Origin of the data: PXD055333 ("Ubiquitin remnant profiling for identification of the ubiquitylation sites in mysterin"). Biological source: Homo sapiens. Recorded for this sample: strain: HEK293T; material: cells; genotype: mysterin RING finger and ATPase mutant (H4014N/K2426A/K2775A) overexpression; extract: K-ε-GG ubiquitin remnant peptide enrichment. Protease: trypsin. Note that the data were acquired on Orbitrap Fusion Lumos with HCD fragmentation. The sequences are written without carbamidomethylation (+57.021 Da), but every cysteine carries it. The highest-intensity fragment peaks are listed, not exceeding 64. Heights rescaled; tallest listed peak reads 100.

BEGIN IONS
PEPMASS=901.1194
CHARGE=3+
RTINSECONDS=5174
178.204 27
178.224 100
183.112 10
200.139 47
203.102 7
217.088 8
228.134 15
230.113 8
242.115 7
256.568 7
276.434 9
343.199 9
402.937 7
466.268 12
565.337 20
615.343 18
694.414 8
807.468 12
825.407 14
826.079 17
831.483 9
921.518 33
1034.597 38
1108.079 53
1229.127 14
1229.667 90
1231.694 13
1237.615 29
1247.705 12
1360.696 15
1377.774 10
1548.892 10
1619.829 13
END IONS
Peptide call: NLPENENNETGLENVINK[GG]VATFK (90%)
Mods: a diglycine remnant of ubiquitin on K18
Matched intensity: 36%
From protein: E3 ubiquitin-protein ligase UBR1 (UBR1, Q8IWV7)
Protein positions: 789-811
Observed mass: 2700.336 Da
Order not fixed by the main ion series: N1-L2, P3-E13, N14-V15, A20-K23
Fragment ions: 200.139 a2 | 228.134 b2 | 466.268 y4 | 565.337 y5 | 615.343 y10-H2O 2+ | 807.468 y6 | 825.407 y21 3+ | 921.518 y7 | 1034.597 y8 | 1237.615 y21 2+ | 1247.705 y10